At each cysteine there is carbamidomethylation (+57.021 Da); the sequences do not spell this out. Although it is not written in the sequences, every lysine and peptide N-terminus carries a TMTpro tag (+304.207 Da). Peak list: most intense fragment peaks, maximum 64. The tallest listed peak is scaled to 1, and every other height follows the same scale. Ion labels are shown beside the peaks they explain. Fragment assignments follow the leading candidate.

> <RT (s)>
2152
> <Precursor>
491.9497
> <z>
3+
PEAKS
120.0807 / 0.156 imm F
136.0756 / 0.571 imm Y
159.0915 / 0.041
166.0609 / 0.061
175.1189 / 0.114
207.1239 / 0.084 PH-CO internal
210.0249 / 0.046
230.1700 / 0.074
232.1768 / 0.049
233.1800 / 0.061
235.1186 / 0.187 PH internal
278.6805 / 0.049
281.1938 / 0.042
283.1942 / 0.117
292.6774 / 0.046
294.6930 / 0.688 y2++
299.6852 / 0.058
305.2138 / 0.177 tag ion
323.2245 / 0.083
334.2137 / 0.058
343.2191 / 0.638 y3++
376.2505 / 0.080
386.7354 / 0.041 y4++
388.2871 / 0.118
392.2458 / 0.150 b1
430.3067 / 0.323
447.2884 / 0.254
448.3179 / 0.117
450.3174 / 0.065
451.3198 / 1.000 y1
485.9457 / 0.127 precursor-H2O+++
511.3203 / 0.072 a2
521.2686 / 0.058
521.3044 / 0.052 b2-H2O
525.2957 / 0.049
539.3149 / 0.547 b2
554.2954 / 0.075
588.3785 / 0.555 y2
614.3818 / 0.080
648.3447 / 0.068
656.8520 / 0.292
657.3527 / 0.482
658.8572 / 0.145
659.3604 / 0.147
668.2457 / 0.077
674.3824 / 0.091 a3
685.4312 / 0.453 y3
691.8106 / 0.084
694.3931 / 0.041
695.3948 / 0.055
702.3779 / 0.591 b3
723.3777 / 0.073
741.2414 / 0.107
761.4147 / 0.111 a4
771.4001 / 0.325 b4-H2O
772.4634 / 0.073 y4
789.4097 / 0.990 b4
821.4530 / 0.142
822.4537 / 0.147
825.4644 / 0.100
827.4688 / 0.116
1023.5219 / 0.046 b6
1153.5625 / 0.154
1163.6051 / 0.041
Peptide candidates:
1. SFYSPHK 99%
Chemical formula: C57[13C]14H106N12[15N]4O17; Explained intensity: 64%; Bonds covered: 6 of 6; Neutral mass: 1472.827 Da

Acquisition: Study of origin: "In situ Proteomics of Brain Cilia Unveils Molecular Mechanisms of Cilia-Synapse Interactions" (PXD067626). The sample was taken from Mus musculus. Sample details: extract: streptavidin-enriched biotinylated proteins; fraction: fraction 11. Proteins were subjected to digestion with trypsin. These are HCD spectra.